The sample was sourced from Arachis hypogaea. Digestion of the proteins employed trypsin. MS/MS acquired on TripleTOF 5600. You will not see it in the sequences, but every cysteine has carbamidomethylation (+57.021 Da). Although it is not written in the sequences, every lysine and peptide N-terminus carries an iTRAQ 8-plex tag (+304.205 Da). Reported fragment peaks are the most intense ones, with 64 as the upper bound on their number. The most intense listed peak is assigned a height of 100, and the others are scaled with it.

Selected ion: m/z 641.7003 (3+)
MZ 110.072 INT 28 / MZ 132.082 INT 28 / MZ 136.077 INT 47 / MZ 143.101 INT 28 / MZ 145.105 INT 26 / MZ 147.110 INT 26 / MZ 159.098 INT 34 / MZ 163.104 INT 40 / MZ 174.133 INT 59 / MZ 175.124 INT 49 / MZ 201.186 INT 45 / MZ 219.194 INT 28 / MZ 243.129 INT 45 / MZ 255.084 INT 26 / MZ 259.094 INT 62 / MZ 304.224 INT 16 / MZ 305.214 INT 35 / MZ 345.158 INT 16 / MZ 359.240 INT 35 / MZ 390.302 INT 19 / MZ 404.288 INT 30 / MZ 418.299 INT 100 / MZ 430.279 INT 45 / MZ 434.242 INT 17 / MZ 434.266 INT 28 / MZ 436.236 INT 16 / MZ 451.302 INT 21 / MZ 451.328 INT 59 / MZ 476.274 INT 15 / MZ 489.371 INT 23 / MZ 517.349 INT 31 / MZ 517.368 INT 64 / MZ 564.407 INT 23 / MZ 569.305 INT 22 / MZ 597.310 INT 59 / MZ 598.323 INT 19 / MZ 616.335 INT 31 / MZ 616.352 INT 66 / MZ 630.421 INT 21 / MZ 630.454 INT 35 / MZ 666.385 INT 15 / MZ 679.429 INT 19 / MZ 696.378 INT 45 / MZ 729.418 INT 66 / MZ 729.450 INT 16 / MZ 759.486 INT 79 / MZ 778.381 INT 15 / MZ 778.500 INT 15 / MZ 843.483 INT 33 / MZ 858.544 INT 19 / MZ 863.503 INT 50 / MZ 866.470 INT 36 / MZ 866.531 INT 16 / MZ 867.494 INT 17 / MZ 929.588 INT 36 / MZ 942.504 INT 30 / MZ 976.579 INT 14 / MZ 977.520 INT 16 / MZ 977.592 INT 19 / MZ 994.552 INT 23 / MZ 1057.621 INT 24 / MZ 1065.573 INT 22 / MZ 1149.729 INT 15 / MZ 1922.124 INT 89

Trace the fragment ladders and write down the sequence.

Since the precursor at m/z 641.7003 has charge 3+, its neutral mass is 1922.079 Da.

y-ion ladder, read starting at the C-terminus, from H2O plus a proton (19.018):
y 430.279: +411.261 = an unread stretch
y 616.335: +186.056 = a gap, perhaps A + D, or E + G
y 729.418: +113.083 = L/I
y 866.470: +137.052 = H
y 1065.573: +199.103 = a gap, perhaps A + Q
Whole peptide (MH+) minus the last y ion: 857.51 = an unread stretch

From the N-terminus, the b series, with one proton (1.007) as its origin:
b1 418.299: +417.292 = L/I with the terminal +304.21
b2 517.368: +99.069 = V
b3 630.454: +113.086 = L/I
b4 759.486: +129.032 = E
b5 858.544: +99.058 = V
b6 929.588: +71.044 = A

Between the cleavages of b 929.588 and y 866.470, by the precursor mass: 128.04 = Q

What the steps support is LVLEVAQHL<gap 186.056><gap 411.261>; they leave the rest open. Any L could be I.

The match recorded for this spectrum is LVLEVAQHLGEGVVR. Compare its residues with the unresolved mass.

GE accounts for the 186.056 gap (calc. 186.064).
GVVR accounts for the 411.261 gap (calc. 411.259).
Calculated mass 1922.126 Da; observed 1922.079 Da.

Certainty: high, 99%
Peak assignments: H immonium = 110.072, a1 = 390.302, b1 = 418.299, y4 = 430.279, a2 = 489.371, b2 = 517.368, y6-H2O = 598.323, y6 = 616.335, b3 = 630.454, y7 = 729.418, b4 = 759.486, b5 = 858.544, y8 = 866.470, b6 = 929.588, y9-NH3 = 977.520, y9 = 994.552, y10 = 1065.573